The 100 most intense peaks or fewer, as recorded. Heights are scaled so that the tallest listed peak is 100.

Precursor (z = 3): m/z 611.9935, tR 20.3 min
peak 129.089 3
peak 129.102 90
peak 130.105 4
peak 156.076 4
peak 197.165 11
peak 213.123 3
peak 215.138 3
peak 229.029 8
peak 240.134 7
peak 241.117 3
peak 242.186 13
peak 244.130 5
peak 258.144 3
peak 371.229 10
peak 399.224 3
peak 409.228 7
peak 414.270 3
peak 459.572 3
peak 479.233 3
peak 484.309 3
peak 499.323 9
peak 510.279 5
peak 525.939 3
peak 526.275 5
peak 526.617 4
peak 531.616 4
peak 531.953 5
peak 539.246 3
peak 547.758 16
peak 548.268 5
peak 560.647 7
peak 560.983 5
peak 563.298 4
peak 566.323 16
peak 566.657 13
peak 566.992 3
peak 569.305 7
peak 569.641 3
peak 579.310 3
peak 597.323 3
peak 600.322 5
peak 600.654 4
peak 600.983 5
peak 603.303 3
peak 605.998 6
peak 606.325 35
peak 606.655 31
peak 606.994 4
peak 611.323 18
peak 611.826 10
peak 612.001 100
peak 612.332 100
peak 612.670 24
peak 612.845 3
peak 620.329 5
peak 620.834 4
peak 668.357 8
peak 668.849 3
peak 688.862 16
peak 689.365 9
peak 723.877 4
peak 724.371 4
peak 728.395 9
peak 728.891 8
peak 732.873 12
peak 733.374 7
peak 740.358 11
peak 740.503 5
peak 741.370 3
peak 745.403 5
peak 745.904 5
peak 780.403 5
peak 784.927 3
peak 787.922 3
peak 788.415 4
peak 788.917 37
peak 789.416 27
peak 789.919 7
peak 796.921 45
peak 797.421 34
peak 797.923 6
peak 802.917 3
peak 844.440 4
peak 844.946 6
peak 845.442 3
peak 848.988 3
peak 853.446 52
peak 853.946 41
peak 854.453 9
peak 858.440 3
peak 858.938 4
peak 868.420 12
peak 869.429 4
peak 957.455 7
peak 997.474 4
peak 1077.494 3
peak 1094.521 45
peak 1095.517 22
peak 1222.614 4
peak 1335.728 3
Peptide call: KESLHNNPANRRTTPV
Conf.: 90%
PTMs: none
Elemental formula: C76H128N28O25
Precursor mass error: -1.0 ppm
Matched intensity: 29%
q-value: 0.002
From protein: Voltage-dependent calcium channel gamma-3 subunit (CACNG3, O60359)
Location: 300-315
Measured neutral mass: 1832.959 Da
Order taken from the database: N7-T14
Annotation:
y2	215.14
b2-H2O	240.13
b2-NH3	241.12
b2	258.14
y4-H2O	399.22
int LHNN	479.23
y10^2	563.30
prec-H2O^3	606.00
prec-NH3^3	606.33
prec-NH3^3+i	606.66
prec-NH3^3+2i	606.99
y11^2	620.33
y11^2+i	620.83
y12^2	688.86
y12^2+i	689.37
y13^2	745.40
y13^2+i	745.90
y14-NH3^2	780.40
y14^2	788.92
y14^2+i	789.42
y14^2+2i	789.92
y15-H2O^2	844.44
y15-H2O^2+i	844.95
y15-H2O^2+2i	845.44
y15^2	853.45
y15^2+i	853.95
y15^2+2i	854.45
b15^2	858.94
y11-NH3	1222.61
Looks chimeric with: KIKELKPEQETTPRH [z=3] - y1 156.08, b2 242.19, y3 409.23, b4 499.32, y4 510.28, y5 611.32, b6 740.50, y7 868.42, y9 1094.52

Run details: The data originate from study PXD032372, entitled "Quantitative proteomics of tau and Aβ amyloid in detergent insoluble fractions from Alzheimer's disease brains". The sample comes from Homo sapiens. Sample conditions: material: frontal cortex; clinical group: Alzheimer's disease. Cleaved with Lys-N. Spectra were recorded on Orbitrap Eclipse using HCD fragmentation.